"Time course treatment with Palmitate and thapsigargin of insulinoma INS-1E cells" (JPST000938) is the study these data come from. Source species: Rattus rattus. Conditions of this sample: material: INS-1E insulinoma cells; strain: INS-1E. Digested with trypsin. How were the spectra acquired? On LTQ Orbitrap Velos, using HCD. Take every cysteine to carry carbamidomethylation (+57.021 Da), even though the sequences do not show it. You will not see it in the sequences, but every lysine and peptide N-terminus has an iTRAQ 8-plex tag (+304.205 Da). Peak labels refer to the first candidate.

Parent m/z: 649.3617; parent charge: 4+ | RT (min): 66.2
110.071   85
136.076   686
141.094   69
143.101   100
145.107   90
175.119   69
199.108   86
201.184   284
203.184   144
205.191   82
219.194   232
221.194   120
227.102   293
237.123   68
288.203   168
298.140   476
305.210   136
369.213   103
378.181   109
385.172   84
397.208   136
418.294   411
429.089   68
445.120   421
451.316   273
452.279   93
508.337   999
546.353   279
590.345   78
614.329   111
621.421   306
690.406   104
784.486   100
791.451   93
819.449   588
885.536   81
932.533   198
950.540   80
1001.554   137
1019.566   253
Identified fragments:
mz,ion
451.316,y1
508.337,y2
621.421,y3
784.486,y4
885.536,y5
418.294,b1
546.353,b2
690.406,b4
819.449,b5
932.533,b6
1019.566,b7
1001.554,b7-H2O
791.451,a5
199.108,PE-CO internal
227.102,PE internal
298.140,PEA internal
385.172,SPEA internal
397.208,PEAV internal
136.076,immonium Y
305.210,tag ion
Rank 1: LQSGELSPEAVFFTYLGK (99%)
Mass error: -2.9 ppm
Share of listed intensity explained: 69%
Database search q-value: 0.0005
Order not shown by the fragments: S3-G4, P8-F13